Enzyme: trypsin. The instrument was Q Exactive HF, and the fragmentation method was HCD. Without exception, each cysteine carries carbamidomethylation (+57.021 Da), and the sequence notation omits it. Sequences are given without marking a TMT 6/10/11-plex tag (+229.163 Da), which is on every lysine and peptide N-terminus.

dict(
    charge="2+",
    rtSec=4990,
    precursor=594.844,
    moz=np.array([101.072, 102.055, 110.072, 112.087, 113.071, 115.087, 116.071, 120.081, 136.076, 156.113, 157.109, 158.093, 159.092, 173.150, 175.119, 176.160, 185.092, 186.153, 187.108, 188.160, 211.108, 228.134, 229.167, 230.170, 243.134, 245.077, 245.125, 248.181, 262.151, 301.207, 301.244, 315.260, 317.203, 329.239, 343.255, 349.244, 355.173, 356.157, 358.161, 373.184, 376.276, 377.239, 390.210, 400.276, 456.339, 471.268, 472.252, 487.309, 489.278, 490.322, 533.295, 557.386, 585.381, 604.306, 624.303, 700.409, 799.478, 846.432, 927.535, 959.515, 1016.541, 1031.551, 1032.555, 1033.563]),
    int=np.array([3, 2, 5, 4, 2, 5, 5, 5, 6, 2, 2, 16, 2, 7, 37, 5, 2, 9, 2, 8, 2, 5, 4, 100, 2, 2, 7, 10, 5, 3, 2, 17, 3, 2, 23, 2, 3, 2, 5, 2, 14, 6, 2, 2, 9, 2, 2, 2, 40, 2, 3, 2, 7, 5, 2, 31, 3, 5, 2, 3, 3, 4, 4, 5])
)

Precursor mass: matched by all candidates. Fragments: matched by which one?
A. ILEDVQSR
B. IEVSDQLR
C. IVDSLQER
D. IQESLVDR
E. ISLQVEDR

Choice A (ILEDVQSR). Looking at matched b and y ions, we get 12 for A, 3 for B, 3 for C, 3 for D and 3 for E.

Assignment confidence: high
Ions assigned:
- Q immonium, 101.07
- E immonium, 102.06
- R-NH3 immonium, 112.09
- y1-H2O+, 157.11
- y1-NH3+, 158.09
- y1+, 175.12
- internal VQ, 228.13
- intact tag, 230.17
- internal LE, 243.13
- internal ED, 245.08
- y2-NH3+, 245.13
- y2+, 262.15
- a1+, 315.26
- b1+, 343.26
- internal LED, 358.16
- y3-NH3+, 373.18
- y3+, 390.21
- b2+, 456.34
- y4-H2O+, 471.27
- y4-NH3+, 472.25
- y4+, 489.28
- a3+, 557.39
- b3+, 585.38
- y5+, 604.31
- b4+, 700.41
- b5+, 799.48
- y7+, 846.43
- b6+, 927.54